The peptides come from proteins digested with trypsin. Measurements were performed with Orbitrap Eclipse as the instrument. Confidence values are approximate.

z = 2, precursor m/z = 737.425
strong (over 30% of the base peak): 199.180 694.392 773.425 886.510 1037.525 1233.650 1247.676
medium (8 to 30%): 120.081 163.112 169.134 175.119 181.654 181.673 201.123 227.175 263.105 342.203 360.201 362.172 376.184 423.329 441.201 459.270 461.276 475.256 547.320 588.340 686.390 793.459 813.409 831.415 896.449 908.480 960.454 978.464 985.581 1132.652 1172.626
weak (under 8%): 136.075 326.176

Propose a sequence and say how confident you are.
1) LIDFVLSNLVNAR, 99%

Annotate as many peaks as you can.
imm F 120.081 | y1+ 175.119 | a2+ 199.180 | internal LS 201.123 | b2+ 227.175 | internal DF 263.105 | b3+ 342.203 | y3+ 360.201 | internal DFV 362.172 | internal IDF 376.184 | y4+ 459.270 | internal IDFV 475.256 | b5+ 588.340 | y6+ 686.390 | y7+ 773.425 | y8+ 886.510 | y9+ 985.581 | y10+ 1132.652 | y11+ 1247.676